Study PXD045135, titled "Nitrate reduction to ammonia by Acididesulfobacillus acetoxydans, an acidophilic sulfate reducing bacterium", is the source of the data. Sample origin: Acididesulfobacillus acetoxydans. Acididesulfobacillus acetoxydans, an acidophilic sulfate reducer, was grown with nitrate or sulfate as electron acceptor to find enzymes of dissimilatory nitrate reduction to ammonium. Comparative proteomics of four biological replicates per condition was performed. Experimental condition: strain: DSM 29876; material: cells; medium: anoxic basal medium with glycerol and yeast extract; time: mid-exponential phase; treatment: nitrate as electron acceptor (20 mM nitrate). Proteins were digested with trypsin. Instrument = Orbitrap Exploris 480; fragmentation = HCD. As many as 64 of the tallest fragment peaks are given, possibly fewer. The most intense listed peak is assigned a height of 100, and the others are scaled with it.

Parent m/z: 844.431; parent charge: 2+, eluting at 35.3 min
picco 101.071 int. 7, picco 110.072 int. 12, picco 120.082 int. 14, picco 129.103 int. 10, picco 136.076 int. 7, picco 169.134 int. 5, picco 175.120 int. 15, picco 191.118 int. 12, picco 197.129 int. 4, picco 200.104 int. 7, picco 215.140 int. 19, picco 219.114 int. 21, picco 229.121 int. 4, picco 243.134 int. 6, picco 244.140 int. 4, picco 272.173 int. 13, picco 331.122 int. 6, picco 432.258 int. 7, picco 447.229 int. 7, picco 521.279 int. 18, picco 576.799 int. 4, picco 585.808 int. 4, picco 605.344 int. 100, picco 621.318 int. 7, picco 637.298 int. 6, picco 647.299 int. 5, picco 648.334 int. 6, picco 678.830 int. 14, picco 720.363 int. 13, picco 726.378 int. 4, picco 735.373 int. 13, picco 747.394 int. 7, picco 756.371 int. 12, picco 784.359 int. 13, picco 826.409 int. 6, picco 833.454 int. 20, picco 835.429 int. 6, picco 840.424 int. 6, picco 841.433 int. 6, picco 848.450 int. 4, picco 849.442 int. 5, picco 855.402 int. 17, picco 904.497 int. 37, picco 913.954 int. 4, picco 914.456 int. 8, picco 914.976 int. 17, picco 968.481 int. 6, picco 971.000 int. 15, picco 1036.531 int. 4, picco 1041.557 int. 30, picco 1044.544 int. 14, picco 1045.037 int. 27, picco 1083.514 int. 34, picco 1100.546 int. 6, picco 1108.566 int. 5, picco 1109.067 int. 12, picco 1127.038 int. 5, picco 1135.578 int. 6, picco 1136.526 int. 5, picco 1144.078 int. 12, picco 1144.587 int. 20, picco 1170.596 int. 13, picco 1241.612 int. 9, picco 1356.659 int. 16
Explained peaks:
110.07	imm H
120.08	imm F
136.08	imm Y
169.13	internal-PV-CO
175.12	y1
191.12	a2
197.13	internal-PV
219.11	b2
447.23	b4
521.28	y9^2
576.80	y10-H2O^2
585.81	y10^2
605.34	y5
621.32	y11^2
647.30	b6
678.83	y12^2
720.36	y6
726.38	y13-H2O^2
735.37	y13^2
756.37	a7
784.36	b7
833.45	y7
835.43	p-H2O^2
855.40	b8
904.50	y8
968.48	b9
1041.56	y9
1083.51	b10
1170.60	y10
1241.61	y11
1356.66	y12
Rank 1: AFIDAEHALDPVYAR
Conf.: firm
Close rivals: none close
Modifications: none | Formula: C77H114N20O23 | Share of listed intensity explained: 63% | Bond coverage: 10 of 14 | Taxon: Acididesulfobacillus acetoxydans | Peptide ends: one end was not made by the enzyme